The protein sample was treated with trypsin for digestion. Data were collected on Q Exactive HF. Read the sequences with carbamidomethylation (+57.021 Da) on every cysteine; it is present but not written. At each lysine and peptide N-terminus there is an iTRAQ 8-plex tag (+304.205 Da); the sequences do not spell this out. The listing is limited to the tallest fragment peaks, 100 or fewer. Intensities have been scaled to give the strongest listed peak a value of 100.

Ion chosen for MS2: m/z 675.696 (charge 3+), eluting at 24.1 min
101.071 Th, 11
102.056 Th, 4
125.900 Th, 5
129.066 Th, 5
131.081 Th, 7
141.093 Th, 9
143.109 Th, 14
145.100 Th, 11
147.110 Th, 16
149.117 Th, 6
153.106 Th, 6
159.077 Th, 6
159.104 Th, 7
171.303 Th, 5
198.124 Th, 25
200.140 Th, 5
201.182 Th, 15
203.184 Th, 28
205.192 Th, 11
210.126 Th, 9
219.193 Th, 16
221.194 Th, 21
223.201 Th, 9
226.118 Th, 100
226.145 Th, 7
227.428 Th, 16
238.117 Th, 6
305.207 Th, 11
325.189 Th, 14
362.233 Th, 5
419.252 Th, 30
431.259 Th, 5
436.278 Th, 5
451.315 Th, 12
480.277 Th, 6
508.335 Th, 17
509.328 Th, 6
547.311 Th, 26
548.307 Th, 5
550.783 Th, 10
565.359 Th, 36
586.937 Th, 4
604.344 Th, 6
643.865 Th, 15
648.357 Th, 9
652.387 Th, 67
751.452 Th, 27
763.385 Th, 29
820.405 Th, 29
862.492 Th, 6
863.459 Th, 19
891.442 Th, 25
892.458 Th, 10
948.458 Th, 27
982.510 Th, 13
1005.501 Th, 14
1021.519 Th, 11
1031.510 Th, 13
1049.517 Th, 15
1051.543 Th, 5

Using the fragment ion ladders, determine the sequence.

With a charge of 3+, the precursor at m/z 675.696 amounts to 2024.066 Da as a neutral molecule.

Reading the y ions from the C-terminus, with water plus a proton (19.018) as the start:
y1 451.315: +432.297 = K(+304.21)
y2 508.335: +57.020 = G
y3 565.359: +57.024 = G
y4 652.387: +87.028 = S
y5 751.452: +99.065 = V
From the final y ion to the whole peptide (MH+): 1273.62 = a gap that this step does not resolve

Start at 1.007 (a proton) and follow the b series from the N-terminus:
b1 419.252: +418.245 = N with the terminal +304.21
b2 547.311: +128.059 = Q
b3 648.357: +101.046 = T
b4 763.385: +115.028 = D
b5 820.405: +57.020 = G
b6 891.442: +71.037 = A
b7 948.458: +57.016 = G
b8 1049.517: +101.059 = T

Joining the ladders at b 1049.517 and y 751.452: 225.11 = a mass that would fit P + Q

From these steps alone: NQTDGAGT(225.11 Da)VSGGK.

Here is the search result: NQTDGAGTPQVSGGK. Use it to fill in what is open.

225.11 Da is PQ, whose residues add up to 225.111.
Peptide mass: 2024.075 Da (calculated).

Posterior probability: 0.99
Fragment ions: 226.12 int(PQ) | 652.39 y4 | 565.36 y3 | 419.25 b1 | 763.39 b4 | 820.41 b5 | 948.46 b7 | 751.45 y5 | 547.31 b2 | 198.12 int(PQ-CO) | 891.44 b6 | 508.34 y2 | 1049.52 b8 | 1031.51 b8-H2O | 451.32 y1 | 1021.52 a8 | 101.07 imm Q | 648.36 b3 | 131.08 int(GT-CO) | 159.08 int(GT) | 862.49 y6-NH3 | 480.28 y7-NH3²⁺ | 129.07 int(GA) | 431.26 y6-H2O²⁺